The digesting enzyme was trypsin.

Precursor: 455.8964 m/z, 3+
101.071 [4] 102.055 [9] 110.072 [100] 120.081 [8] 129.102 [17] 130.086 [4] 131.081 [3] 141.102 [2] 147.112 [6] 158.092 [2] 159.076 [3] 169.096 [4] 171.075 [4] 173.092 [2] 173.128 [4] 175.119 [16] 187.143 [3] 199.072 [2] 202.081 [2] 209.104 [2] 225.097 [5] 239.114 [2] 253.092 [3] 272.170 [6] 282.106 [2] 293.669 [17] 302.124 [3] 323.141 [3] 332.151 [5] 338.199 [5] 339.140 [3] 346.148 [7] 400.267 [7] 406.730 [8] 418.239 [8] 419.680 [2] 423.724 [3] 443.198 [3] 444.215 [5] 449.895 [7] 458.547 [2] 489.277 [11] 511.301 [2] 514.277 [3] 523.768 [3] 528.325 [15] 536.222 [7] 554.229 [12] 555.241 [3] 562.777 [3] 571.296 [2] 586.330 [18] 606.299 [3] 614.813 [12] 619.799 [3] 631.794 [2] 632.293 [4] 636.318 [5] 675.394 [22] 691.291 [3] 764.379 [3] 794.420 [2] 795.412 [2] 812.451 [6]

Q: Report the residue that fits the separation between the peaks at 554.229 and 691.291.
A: Measured gap 137.062 versus residue mass 137.059: a match to histidine (H).

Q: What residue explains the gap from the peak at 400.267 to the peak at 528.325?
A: Gap 128.058: glutamine (Q), residue mass 128.059.

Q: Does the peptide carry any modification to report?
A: The answer is no.

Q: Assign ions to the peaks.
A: 175.119 y1 +R, 272.170 y2 +P, 400.267 y3 +K, 528.325 y4 +Q, 675.394 y5 +F, 338.199 y5^2, 812.451 y6 +H, 406.730 y6^2, 514.277 y8^2 +SQ, 571.296 y9^2 +N, 614.813 y10^2 +S, 225.097 b2 +HS, 339.140 b3 +N, 554.229 b5 +SQ, 691.291 b6 +H, 346.148 b6^2, 419.680 b7^2 +F, 158.092 y1-NH3, 511.301 y4-NH3, 562.777 y9-NH3^2, 606.299 y10-NH3^2, 536.222 b5-H2O, 449.895 prec-H2O^3, 202.081 int. SN, 101.071 imm. Q, 110.072 imm. H, 120.081 imm. F

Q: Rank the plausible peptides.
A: HSNSQHFQKPR
Probability: 99%
Other contenders: none close

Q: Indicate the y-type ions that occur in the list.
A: y1, y2, y3, y4, y5, y6, y8, y9 and y10.

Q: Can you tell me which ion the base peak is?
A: m/z 110.072 is due to imm. H, that is, the immonium ion of histidine.

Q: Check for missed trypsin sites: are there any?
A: It has none.